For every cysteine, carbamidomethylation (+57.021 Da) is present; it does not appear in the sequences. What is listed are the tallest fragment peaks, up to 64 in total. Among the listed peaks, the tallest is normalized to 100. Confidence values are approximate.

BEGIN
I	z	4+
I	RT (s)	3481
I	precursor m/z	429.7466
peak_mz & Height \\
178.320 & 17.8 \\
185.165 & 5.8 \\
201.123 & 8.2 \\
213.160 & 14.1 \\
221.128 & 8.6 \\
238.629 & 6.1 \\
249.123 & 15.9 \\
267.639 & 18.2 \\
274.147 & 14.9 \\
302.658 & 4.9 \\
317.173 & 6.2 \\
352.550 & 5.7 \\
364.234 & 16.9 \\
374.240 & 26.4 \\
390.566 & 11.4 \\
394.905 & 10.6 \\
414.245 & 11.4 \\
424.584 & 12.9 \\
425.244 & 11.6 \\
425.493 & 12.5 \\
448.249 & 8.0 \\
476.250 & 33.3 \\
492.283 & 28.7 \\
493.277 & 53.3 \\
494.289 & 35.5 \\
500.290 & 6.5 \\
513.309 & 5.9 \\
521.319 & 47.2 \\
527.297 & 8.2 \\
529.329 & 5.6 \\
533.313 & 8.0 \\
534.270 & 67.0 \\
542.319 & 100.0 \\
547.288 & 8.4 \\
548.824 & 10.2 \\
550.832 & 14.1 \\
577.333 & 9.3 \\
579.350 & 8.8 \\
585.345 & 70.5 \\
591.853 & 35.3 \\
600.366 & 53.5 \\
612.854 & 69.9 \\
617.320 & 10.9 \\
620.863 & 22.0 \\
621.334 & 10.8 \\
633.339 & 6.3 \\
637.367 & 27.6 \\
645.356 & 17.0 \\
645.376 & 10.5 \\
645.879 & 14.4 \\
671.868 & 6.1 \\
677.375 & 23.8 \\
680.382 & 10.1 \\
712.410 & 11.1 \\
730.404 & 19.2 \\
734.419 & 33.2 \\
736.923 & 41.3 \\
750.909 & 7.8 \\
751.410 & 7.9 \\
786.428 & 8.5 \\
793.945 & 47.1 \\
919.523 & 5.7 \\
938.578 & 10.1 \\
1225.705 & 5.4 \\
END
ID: KAFEAGLRPIVCINK
Chance of being right: 99%
Modifications: only the fixed ones
Molecular formula: C77H130N22O20S
Calculated mass: 1714.9552 Da
Error: +1.2 ppm
Explained intensity: 81%
Backbone bonds with an ion: 13 of 14
Neutral mass: 1714.957 Da
Peak annotations: {"int(IV-CO)": 185.165, "int(IV)": 213.160, "b4++": 238.629, "y4++": 267.639, "b5++": 274.147, "b6++": 302.658, "y5++": 317.173, "c3+": 364.234, "y3+": 374.240, "y10+++": 390.566, "b11+++": 394.905, "y11+++": 414.245, "parent-H2O++++": 425.244, "parent-NH3++++": 425.493, "b12+++": 448.249, "b4+": 476.250, "z8++": 492.283, "c4+": 493.277, "c9++": 494.289, "y8++": 500.290, "b10-H2O++": 533.313, "y4+": 534.270, "b10++": 542.319, "b5+": 547.288, "z9++": 548.824, "c10++": 550.832, "z10++": 577.333, "y10++": 585.345, "b11++": 591.853, "c11++": 600.366, "z11++": 612.854, "z5+": 617.320, "y11++": 620.863, "c6+": 621.334, "y5+": 633.339, "b12++": 671.868, "z12++": 677.375, "c12++": 680.382, "z6+": 730.404, "c7+": 734.419, "c13++": 736.923, "z13++": 750.909, "z13++ M+1": 751.410, "z14++": 786.428, "c14++": 793.945, "z11+H+": 1225.705}

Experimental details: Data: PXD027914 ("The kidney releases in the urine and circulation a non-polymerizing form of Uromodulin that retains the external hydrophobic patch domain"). Sample conditions: organism: Homo sapiens; method: Orbitrap Fusion Lumos, trypsin digest, EThcD. Digestion enzyme: trypsin. Note that fragmentation was by EThcD.